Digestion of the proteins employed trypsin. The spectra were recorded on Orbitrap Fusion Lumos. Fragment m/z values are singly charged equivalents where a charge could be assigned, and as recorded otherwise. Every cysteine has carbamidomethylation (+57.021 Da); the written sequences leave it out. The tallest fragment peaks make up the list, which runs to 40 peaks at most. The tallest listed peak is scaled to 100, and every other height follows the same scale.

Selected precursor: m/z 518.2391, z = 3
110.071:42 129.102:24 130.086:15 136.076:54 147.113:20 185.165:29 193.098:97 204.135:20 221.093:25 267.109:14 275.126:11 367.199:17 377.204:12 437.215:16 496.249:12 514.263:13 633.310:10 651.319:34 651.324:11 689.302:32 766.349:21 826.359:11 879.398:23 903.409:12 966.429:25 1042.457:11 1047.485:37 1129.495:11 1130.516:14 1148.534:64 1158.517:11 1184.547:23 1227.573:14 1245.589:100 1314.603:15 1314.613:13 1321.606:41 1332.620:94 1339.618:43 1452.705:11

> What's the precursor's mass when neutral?
1551.695 Da, which is the difference m/z − 1.00728 multiplied by 3.

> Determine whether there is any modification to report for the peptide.
No, there is none to report.

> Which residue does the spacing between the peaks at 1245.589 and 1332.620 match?
Between the peaks lies a gap of 87.031, matching serine (S), for which the residue mass is 87.032.

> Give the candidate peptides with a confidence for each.
GYSPTHREEEYGK, 99%

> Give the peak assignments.
110.071 [H immonium], 129.102 [y1-18], 130.086 [y1-17], 136.076 [Y immonium], 147.113 [y1], 193.098 [a2], 204.135 [y2], 221.093 [b2], 367.199 [y3], 1047.485 [y8], 1130.516 [y9-18], 1148.534 [y9], 1227.573 [y10-18], 1245.589 [y10], 1314.603 [y11-18], 1332.620 [y11]

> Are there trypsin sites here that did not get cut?
1 missed: after R7.

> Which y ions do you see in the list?
y1, y2, y3, y8, y9, y10 and y11.